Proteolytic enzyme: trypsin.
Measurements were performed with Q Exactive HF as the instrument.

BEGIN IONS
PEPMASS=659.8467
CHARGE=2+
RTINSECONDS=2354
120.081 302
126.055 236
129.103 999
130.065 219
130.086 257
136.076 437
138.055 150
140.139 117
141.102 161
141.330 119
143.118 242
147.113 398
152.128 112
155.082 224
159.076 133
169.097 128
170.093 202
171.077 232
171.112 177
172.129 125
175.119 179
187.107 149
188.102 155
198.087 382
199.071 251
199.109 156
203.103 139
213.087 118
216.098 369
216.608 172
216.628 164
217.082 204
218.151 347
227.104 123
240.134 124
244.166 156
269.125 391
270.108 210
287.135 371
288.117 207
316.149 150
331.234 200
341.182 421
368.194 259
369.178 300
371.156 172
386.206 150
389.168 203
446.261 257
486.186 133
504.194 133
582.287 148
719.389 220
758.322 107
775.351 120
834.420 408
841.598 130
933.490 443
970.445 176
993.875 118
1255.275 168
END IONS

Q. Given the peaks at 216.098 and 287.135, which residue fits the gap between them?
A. The spacing of 71.037 matches alanine (A), whose residue mass is 71.037.

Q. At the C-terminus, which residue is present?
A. K = lysine.

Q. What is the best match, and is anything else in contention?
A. QSAVVDTATDLAK 0.99

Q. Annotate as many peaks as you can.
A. 147.11 (y1); 218.15 (y2); 331.23 (y3); 446.26 (y4); 719.39 (y7); 834.42 (y8); 933.49 (y9); 216.10 (b2); 287.14 (b3); 386.21 (b4); 129.10 (y1-H2O); 130.09 (y1-NH3); 198.09 (b2-H2O); 199.07 (b2-NH3); 269.13 (b3-H2O); 270.11 (b3-NH3); 368.19 (b4-H2O); 369.18 (b4-NH3); 582.29 (b6-H2O); 970.45 (b10-H2O); 188.10 (a2); 143.12 (internal AV-CO); 159.08 (internal SA); 171.11 (internal AV); 217.08 (internal DT); 288.12 (internal DTA); 316.15 (internal VDT); 389.17 (internal DTAT)

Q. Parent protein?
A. Uncharacterized protein (IFM60648_06953, A0ABQ1AM06, Aspergillus lentulus), residues 57 to 69; number of other genes with the same peptide: 1.

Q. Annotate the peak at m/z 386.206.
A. mz=386.206; ion=b4; description=the first 4 residues (QSAV), charge 1+